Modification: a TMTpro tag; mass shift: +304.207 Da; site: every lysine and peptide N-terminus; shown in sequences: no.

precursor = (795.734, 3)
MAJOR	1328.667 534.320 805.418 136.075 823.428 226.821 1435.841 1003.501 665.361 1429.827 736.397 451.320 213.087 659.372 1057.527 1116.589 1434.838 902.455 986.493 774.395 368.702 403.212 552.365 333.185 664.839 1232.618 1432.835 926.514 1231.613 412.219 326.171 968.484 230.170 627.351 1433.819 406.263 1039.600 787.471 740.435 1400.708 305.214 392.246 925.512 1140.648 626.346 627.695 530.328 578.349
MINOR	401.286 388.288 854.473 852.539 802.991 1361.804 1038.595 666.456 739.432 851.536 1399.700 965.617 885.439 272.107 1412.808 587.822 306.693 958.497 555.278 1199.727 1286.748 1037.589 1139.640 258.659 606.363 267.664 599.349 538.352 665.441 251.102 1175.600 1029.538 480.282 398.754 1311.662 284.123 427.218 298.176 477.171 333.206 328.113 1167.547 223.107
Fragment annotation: immonium Y at 136.075; int. PD at 213.087; int. SY-CO at 223.107; int. SY at 251.102; int. APD at 284.123; cleaved tag at 305.214; int. PDI at 326.171; y3 at 401.286; b1 at 406.263; int. PDIT at 427.218; y4 at 530.328; b2 at 534.320; int. PDITQ at 555.278; y5 at 659.372; y11++ at 664.839; b3 at 665.361; b4 at 736.397; y6 at 774.395; b5-H2O at 805.418; b5 at 823.428; y7 at 902.455; a6 at 958.497; b6-H2O at 968.484; b6 at 986.493; y8 at 1003.501; a7 at 1029.538; b7 at 1057.527; y9 at 1116.589; y10 at 1231.613; y10 isotope at 1232.618; y11 at 1328.667; y12 at 1399.700; y12 isotope at 1400.708
Best hit: TQMASYAPDITQDEELLR
Reliability: 0.99
Calculated monoisotopic mass: 2384.1854 Da
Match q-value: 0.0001
Measured neutral mass: 2384.180 Da

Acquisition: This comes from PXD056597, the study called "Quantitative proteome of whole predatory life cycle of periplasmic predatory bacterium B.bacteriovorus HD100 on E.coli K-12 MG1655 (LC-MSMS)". The origin of the sample is Bdellovibrio bacteriovorus HD100. The sample: strain: HD100 and K-12 MG1655; material: cell pellet; genotype: wild type; medium: Ca/HEPES buffer. The protease here was trypsin. These spectra were measured on Orbitrap Fusion Lumos.